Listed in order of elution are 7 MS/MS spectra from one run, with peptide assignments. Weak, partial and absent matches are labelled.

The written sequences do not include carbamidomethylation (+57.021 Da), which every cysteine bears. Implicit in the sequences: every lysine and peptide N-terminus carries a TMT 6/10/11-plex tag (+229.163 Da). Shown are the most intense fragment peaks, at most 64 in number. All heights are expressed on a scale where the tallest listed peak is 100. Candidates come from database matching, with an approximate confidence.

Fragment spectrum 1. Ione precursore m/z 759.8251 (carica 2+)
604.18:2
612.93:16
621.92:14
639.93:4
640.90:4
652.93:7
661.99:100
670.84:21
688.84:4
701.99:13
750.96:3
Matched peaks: no assignments
Call: unknown

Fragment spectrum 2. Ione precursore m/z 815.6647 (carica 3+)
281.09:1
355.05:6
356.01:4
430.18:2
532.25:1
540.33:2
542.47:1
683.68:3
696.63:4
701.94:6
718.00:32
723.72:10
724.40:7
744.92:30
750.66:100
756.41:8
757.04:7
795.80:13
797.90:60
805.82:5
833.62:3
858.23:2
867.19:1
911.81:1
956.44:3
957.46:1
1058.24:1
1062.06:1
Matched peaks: y8 956.44, y11++ +QS(ph)D 683.68, b10++ 744.92, b4-H3PO4++ 355.05, b10-H3PO4++ 696.63, y8 iso1 957.46
Call: RRPS(ph)GSEQS(ph)DNESVQS(ph)GR
Confidence: 35%
Alternative assignments: RRPS(ph)GSEQS(ph)DNES(ph)VQSGR, 25%; RRPSGS(ph)EQS(ph)DNESVQS(ph)GR, 10%; RRPSGS(ph)EQS(ph)DNES(ph)VQSGR, 10%; something unlisted, 20%
These differ only in where the modification sits.

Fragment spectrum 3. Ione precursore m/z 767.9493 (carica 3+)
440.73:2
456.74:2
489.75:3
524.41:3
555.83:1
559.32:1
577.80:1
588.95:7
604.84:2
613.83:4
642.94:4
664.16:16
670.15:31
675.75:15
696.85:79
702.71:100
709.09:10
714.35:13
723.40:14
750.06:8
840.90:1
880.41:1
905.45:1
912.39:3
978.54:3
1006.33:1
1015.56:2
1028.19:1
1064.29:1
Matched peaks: b6 978.54, b6++ 489.75, b13+++ 642.94, y10-H3PO4++ 613.83, b8-H3PO4++ 588.95
Call: DLTHS(ph)DS(ph)ESS(ph)LHM(ox)SDR
Confidence: 25%
Alternative assignments: DLTHS(ph)DS(ph)ESSLHM(ox)S(ph)DR, 15%; DLTHS(ph)DS(ph)ES(ph)SLHM(ox)SDR, 15%; DLTHS(ph)DSES(ph)S(ph)LHM(ox)SDR, 10%; something unlisted, 35%
These differ only in where the modification sits.

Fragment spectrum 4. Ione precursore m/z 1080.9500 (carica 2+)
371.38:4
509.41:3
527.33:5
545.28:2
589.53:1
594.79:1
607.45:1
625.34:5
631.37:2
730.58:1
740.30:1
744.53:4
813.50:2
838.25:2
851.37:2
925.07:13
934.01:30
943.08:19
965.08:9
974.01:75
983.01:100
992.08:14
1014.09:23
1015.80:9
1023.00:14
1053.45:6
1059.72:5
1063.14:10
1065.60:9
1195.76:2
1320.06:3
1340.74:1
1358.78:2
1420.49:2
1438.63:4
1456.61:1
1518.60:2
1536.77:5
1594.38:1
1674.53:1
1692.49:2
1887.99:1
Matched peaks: y3 +PVR 371.38, y5 +SS(ph) 625.34, y6 +D 740.30, b4 631.37, b5 +L 744.53, b11 1536.77, y5-H3PO4 527.33, b6-H3PO4 813.50, b9-H3PO4 1195.76, b11-H3PO4 1438.63, b11-H2O 1518.60
Call: SSARLS(ph)QS(ph)SQDSS(ph)PVR
Confidence: 35%
Alternative assignments: SSARLS(ph)QSS(ph)QDSS(ph)PVR, 30%; SSARLSQS(ph)S(ph)QDSS(ph)PVR, 10%; something unlisted, 25%
These differ only in where the modification sits.

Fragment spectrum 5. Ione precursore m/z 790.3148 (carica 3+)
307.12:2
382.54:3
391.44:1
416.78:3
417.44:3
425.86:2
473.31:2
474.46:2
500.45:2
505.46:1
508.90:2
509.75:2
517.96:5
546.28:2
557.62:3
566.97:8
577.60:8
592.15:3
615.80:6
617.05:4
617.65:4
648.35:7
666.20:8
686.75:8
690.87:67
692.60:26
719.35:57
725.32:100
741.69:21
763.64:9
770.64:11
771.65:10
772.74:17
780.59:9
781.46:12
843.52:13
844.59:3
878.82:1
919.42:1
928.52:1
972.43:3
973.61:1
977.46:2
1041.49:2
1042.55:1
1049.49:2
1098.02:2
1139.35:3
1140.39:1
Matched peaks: y3 +LER 417.44, y4 +E 546.28, y7 +PEA 843.52, y8 +E 972.43, y9 +S(ph) 1139.35, b6 781.46, b9++ +S(ph)S(ph)D 615.80, y9-H3PO4 1041.49, b9-H3PO4++ 566.97, b12-H3PO4++ or b11++ 763.64, y7 iso1 844.59, y8 iso1 973.61, y9-H3PO4 iso1 1042.55, y9 iso1 1140.39
Call: GRGPPSS(ph)S(ph)DS(ph)EPEAELER
Confidence: 70%
Alternative assignments: GRGPPS(ph)SS(ph)DS(ph)EPEAELER, 15%; GRGPPS(ph)S(ph)SDS(ph)EPEAELER, 10%
These differ only in where the modification sits.

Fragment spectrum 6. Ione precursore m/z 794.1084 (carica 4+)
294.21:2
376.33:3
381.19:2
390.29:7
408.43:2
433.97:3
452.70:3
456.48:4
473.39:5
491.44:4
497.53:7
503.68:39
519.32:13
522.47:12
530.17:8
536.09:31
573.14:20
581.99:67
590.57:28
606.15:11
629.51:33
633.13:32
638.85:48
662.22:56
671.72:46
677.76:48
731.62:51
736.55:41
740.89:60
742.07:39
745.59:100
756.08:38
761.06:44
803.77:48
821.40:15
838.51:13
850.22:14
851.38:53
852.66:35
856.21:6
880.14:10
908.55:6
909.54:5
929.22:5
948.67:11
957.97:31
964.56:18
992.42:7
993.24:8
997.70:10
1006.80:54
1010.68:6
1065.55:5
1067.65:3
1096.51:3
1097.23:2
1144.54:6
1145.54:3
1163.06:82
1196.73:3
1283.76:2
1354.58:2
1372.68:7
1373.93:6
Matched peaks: y3 +NTR 390.29, y4 +E 519.32, y5 +A 590.57, y6 +S 677.76, y8 +SS 851.38, y9 +I 964.56, y10 +T 1065.55, y11++ +P 581.99, y13 +PL 1372.68, b7++ 522.47, b8++ +S(ph) 606.15, b14++ 1006.80, b14+++ 671.72, b12-H3PO4++ 852.66, b14-H2O++ 997.70, b18-H2O++ 1196.73, b20-H2O++ 1283.76, b21-H2O+++ 880.14
Call: LREQGTES(ph)RS(ph)ST(ph)PLPTISSSAENTR
Confidence: 15%
Alternative assignments: LREQGTESRS(ph)S(ph)T(ph)PLPTISSSAENTR, 15%; LREQGTES(ph)RSS(ph)T(ph)PLPTISSSAENTR, 15%; LREQGT(ph)ESRS(ph)ST(ph)PLPTISSSAENTR, 10%; something unlisted, 45%
These differ only in where the modification sits.

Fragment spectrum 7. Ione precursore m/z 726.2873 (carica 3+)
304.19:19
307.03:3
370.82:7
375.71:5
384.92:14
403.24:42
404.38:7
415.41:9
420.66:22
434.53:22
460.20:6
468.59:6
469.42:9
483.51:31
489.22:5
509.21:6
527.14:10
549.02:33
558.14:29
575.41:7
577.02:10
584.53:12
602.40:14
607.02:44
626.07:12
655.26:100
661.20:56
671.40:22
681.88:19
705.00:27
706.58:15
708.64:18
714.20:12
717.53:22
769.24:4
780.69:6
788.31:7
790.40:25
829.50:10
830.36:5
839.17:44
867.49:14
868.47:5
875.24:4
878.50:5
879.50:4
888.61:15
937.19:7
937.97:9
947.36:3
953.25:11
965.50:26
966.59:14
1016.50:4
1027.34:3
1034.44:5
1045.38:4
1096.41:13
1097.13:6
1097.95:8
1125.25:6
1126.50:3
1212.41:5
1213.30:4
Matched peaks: y2 +ER 304.19, y3 +V 403.24, y6++ +CS(ph)V 415.41, y8 +S(ph)E 1125.25, y9 +S 1212.41, y9++ 607.02, y11++ +PV 705.00, y12++ +S(ph) 788.31, b3 +DGS 489.22, b4 +I 602.40, b5 +S(ph) 769.24, b7 +PV 965.50, b7++ 483.51, b8++ +S 527.14, y8-H3PO4 1027.34, b5-H3PO4 671.40, b7-H3PO4 867.49, b8-H2O 1034.44, b10-H3PO4++ 626.07, b15-H3PO4++ 953.25, y6 or b12-H2O++ 829.50, b13-H3PO4++ or y14-H3PO4++ 839.17, y14++ or b14-H3PO4++ 888.61, y3 iso1 404.38, b7-H3PO4 iso1 868.47, b7 iso1 966.59, y9 iso1 1213.30
Call: DGSIS(ph)PVSS(ph)ECS(ph)VVER
Confidence: 60%
Alternative assignments: DGSIS(ph)PVS(ph)SECS(ph)VVER, 30%
These differ only in where the modification sits.

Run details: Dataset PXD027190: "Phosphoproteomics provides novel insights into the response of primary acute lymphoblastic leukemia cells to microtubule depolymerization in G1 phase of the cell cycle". The biological source of the sample is Homo sapiens. The study asks which protein expression and phosphorylation changes follow microtubule depolymerization by vincristine in G1-phase primary acute lymphoblastic leukemia cells. Elutriated G1 cells were treated with vehicle or vincristine for 12 h, with or without palbociclib pretreatment to block death induction, in biological triplicate and measured by TMT-multiplexed phosphoproteomics and total proteomics. Sample conditions: strain: ALL-5 primary acute lymphoblastic leukemia cells; material: cells (G1 phase, elutriated); health: acute lymphoblastic leukemia; medium: Iscove's Modified Dulbecco's Medium with supplements; extract: phosphopeptide enriched (TiO2 and Fe-NTA). Digestion was done with trypsin. Source instrument: Orbitrap Fusion Lumos. MS2 resolution: low (0.5 m/z tolerance).